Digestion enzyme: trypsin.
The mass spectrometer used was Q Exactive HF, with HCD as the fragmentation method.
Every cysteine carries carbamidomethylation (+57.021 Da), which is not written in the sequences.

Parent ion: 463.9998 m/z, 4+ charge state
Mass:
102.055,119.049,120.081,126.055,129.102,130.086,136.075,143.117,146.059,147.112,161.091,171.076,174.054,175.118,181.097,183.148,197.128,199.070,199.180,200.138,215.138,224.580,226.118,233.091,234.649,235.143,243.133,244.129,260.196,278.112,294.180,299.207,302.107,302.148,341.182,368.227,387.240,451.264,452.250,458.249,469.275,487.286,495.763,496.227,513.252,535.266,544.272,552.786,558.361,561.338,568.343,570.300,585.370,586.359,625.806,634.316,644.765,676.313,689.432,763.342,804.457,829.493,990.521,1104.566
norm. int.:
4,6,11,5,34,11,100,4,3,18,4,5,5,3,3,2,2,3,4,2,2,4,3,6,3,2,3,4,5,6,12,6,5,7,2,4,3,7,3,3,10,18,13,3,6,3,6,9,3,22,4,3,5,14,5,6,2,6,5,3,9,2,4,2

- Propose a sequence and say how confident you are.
    KAVSTVYNGEDKPGFLK [0.99]

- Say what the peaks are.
  147.112: y1 | 260.196: y2 | 561.338: y5 | 689.432: y6 | 804.457: y7 | 990.521: y9 | 495.763: y9(2+) | 1104.566: y10 | 552.786: y10(2+) | 634.316: y11(2+) | 200.138: b2 | 299.207: b3 | 487.286: b5 | 586.359: b6 | 129.102: y1-H2O | 130.086: y1-NH3 | 458.249: y8-H2O(2+) | 544.272: y10-NH3(2+) | 625.806: y11-NH3(2+) | 368.227: b4-H2O | 469.275: b5-H2O | 235.143: b5-H2O(2+) | 568.343: b6-H2O | 558.361: a6 | 244.129: int. DK | 278.112: int. YN | 302.148: int. PGF | 341.182: int. DKP | 102.055: E immonium | 120.081: F immonium | 136.075: Y immonium

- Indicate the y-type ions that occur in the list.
  y1, y2, y5, y6, y7, y9, y10 and y11.